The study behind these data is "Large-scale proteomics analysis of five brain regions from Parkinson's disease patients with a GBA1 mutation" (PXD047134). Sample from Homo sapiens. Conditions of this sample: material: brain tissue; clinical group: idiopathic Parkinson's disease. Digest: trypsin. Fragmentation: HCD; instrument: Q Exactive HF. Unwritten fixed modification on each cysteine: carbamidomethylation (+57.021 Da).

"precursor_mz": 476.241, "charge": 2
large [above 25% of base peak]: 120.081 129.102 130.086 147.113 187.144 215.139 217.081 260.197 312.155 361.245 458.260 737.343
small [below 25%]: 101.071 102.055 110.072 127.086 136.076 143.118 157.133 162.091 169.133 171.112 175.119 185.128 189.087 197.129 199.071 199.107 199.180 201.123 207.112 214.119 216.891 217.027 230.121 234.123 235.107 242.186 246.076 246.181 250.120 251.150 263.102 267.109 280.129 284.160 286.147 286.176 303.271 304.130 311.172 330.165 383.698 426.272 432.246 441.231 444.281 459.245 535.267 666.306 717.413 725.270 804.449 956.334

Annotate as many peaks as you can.
187.144 = a2, 737.343 = y6, 215.139 = b2, 666.306 = y5, 535.267 = y4, 197.129 = b2-H2O, 175.119 = y1, 101.071 = imm. Q, 286.176 = b3, 304.130 = internal AMT

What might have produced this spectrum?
{"TLAMTMQR": 0.99}

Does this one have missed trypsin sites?
No.

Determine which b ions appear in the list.
b2 and b3.